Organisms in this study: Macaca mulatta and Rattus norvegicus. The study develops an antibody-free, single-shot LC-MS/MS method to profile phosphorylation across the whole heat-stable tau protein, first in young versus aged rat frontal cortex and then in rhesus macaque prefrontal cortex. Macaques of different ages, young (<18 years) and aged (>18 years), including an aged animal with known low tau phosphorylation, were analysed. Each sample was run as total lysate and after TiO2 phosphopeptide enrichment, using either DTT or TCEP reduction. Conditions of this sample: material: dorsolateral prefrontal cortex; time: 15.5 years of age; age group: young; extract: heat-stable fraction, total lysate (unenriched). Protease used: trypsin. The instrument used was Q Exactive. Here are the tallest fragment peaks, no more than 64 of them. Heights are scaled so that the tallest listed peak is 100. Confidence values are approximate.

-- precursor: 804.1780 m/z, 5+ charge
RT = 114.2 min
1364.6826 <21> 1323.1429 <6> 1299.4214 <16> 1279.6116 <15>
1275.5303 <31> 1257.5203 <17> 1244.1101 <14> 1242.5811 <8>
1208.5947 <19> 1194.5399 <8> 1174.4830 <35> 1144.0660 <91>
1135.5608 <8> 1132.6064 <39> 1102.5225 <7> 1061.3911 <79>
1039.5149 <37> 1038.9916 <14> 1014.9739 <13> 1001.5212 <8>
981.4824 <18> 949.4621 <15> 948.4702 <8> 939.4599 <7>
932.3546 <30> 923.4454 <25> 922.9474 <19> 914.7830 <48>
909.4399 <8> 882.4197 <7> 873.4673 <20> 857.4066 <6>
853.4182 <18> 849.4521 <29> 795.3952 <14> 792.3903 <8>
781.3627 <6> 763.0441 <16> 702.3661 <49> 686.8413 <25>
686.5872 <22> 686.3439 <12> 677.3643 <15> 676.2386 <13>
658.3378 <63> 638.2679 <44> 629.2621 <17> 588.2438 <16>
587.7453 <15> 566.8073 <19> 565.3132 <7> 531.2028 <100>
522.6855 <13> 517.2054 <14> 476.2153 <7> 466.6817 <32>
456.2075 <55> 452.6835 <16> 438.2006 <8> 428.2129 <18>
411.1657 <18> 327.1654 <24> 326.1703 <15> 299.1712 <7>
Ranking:
* M(ox)EFHDQQELTPSAAEPLDTKEEESEKQSKPGEDLK - highly likely, 90%
Precursor mass error: +1.4 ppm | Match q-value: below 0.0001 | Order taken from the database: M1-D5, P16-L17, T19-E25, S28-K29, P30-K35
Peak labels: 326.1703 int(PLD), 327.1654 int(PSAA), 456.2075 int(PSAAE), 466.6817 b(7)^2, 522.6855 b(8)-NH3^2, 531.2028 b(8)^2, 565.3132 y(10)^2, 587.7453 b(9)^2, 588.2438 b(9)^2 isotope, 629.2621 b(10)-H2O^2, 638.2679 b(10)^2, 658.3378 y(6), 676.2386 b(5), 763.0441 y(20)^3, 853.4182 y(23)^3, 873.4673 y(8), 882.4197 y(24)^3, 914.7830 y(25)^3, 932.3546 b(7), 948.4702 y(26)^3, 981.4824 y(17)^2, 1001.5212 y(9), 1038.9916 y(18)^2, 1061.3911 b(8), 1135.5608 y(20)-NH3^2, 1144.0660 y(20)^2, 1174.4830 b(9), 1208.5947 y(21)^2, 1244.1101 y(22)^2, 1257.5203 b(10)-H2O, 1275.5303 b(10), 1279.6116 y(23)^2, 1323.1429 y(24)^2